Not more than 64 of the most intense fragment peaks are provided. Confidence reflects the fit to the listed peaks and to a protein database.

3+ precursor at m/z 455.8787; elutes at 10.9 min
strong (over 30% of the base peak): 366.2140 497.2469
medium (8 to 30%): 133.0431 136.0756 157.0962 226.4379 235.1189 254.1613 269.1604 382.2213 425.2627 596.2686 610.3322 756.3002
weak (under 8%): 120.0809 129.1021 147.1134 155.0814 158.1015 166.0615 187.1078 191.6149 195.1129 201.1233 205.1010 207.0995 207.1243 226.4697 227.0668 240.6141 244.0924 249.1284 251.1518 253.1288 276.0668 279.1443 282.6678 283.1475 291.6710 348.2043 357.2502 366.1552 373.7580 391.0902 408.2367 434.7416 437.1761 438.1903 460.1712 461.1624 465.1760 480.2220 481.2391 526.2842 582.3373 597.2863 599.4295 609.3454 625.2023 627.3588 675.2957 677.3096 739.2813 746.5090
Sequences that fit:
* RPQDIC[+57.0215]DDPHL (0.99)
Error: -0.0 ppm
Observed mass: 1364.614 Da
Termini: one end was not made by the enzyme
Order not fixed by the main ion series: R1-P2, H10-L11
Matched peaks:
269.1604 → y(2)
366.2140 → y(3)
481.2391 → y(4)
596.2686 → y(5)
756.3002 → y(6)
254.1613 → b(2)
382.2213 → b(3)
191.6149 → b(3)++
497.2469 → b(4)
249.1284 → b(4)++
610.3322 → b(5)
251.1518 → y(2)-H2O
348.2043 → y(3)-H2O
480.2220 → b(4)-NH3
240.6141 → b(4)-NH3++
582.3373 → a(5)
207.1243 → PH-CO internal
235.1189 → PH internal
244.0924 → QD internal
276.0668 → C[+57.0215]D internal
391.0902 → C[+57.0215]DD internal
465.1760 → DDPH internal
133.0431 → Imm-C(cam)

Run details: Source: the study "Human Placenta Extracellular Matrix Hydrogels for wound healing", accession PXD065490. The sample derives from Homo sapiens. Sample details: material: decellularized placental extracellular matrix. The digest was prepared with trypsin. Data were collected on Orbitrap Exploris 480.